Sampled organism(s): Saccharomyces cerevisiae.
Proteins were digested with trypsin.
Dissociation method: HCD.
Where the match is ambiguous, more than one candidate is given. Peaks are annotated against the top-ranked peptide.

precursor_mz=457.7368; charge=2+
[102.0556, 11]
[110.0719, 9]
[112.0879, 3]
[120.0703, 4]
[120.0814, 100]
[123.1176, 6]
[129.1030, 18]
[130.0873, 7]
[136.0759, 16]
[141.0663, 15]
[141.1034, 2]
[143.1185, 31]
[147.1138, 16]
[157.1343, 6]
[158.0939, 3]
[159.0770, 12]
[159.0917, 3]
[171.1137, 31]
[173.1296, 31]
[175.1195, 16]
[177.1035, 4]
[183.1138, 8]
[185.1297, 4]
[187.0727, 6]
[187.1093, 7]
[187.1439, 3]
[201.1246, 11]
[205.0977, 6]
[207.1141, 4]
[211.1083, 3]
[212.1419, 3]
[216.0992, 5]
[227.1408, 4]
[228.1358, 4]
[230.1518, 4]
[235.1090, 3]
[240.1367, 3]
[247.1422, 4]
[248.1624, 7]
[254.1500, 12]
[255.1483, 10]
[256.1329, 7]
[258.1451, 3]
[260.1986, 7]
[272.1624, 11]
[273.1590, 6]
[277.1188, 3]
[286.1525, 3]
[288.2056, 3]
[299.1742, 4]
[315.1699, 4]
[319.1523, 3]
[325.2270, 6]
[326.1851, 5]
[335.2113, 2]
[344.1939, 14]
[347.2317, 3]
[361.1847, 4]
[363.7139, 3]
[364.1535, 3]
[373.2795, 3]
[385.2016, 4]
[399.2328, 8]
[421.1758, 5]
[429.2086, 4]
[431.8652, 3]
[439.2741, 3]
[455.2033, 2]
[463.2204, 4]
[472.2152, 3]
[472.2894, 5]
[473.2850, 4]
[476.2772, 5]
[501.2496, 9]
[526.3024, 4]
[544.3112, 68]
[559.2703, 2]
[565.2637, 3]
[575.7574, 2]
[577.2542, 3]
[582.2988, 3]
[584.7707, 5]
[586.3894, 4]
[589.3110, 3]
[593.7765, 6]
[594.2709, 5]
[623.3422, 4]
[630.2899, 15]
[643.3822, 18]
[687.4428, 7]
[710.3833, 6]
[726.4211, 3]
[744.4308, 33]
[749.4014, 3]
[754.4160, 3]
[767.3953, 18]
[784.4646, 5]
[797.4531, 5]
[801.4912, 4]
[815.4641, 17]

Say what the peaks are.
102.0556 (immonium E) | 120.0814 (immonium F) | 129.1030 (y1-H2O) | 130.0873 (y1-NH3) | 147.1138 (y1) | 177.1035 (a2) | 205.0977 (b2) | 230.1518 (y2-H2O) | 248.1624 (y2) | 347.2317 (y3) | 364.1535 (internal SFE) | 421.1758 (internal GSFE) | 463.2204 (internal SFEV) | 476.2772 (y4) | 623.3422 (y5) | 710.3833 (y6) | 749.4014 (y7-H2O) | 767.3953 (y7)

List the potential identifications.
FGSFEVTK [high, 99%]